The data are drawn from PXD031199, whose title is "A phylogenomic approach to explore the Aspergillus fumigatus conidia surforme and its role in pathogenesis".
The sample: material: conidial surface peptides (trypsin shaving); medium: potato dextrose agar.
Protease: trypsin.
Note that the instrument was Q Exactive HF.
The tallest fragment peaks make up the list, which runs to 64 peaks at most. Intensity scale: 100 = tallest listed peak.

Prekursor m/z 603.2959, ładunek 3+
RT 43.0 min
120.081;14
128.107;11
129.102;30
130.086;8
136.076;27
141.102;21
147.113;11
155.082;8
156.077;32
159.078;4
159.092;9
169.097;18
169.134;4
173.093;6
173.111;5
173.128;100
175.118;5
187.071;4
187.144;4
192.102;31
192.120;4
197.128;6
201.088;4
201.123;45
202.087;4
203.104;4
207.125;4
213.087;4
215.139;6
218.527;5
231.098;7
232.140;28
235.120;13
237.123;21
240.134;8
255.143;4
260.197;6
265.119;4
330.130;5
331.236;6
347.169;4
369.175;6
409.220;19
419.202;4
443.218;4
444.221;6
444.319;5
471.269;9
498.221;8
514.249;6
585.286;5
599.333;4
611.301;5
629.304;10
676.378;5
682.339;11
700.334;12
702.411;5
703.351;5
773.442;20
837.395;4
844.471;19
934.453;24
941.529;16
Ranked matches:
1. TVITESGWPHAGQPN[+0.9840]GR, 99%
Monoisotopic mass: 1806.8649 Da | Matched intensity: 33% | Measured neutral mass: 1806.866 Da | Stretches of unproven order: T1-V2, I3-W8, G12-Q13
Fragment matches: 173.13 -> a2 | 201.12 -> b2 | 232.14 -> y2 | 934.45 -> y9 | 700.33 -> y7 | 629.30 -> y6 | 159.09 -> imm. W | 444.22 -> y4 | 175.12 -> y1 | 837.40 -> y8 | 419.20 -> y8 2+ | 347.17 -> y3